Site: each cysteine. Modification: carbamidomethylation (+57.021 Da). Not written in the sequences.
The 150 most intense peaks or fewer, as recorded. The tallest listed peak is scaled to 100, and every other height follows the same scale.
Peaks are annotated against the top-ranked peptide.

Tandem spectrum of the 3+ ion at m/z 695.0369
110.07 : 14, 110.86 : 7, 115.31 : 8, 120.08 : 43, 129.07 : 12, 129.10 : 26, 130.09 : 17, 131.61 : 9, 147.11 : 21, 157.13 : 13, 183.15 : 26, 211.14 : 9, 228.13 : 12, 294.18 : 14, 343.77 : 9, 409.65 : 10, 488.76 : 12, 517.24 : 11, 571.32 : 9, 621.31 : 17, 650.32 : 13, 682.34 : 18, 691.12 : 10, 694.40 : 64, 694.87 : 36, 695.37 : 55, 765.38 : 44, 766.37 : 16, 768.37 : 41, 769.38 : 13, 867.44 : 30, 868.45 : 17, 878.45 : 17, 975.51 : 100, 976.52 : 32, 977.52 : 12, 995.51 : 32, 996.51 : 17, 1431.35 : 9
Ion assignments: 147.11 -> y1, 294.18 -> y2, 765.38 -> y7, 878.45 -> y8, 975.51 -> y9, 228.13 -> b2, 621.31 -> b6, 768.37 -> b7, 867.44 -> b8, 995.51 -> b9, 129.10 -> y1-H2O, 130.09 -> y1-NH3, 183.15 -> internal IP-CO, 211.14 -> internal IP, 110.07 -> immonium H, 120.08 -> immonium F, 766.37 -> y7 M+1, 769.38 -> b7 M+1, 868.45 -> b8 M+1, 976.52 -> y9 M+1, 977.52 -> y9 M+2, 996.51 -> b9 M+1
Peptide matches:
- LNHNAAFVQIPIGLEGDFK (0.99)
Precursor mass error: -0.5 ppm
Intensity explained: 65%
Bond coverage: 10 of 18
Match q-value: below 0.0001
Organism: Mus musculus
Order not shown by the fragments: L1-N2, H3-A6, G13-D17

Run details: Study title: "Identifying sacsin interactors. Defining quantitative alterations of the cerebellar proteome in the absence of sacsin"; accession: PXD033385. Species in the dataset: Homo sapiens and Mus musculus. Sample conditions: strain: C57BL/6; material: cerebellum; genotype: wild type; extract: whole tissue lysate (8 M urea); method: Orbitrap Exploris 480. Digest: trypsin. Fragment ions were generated by HCD.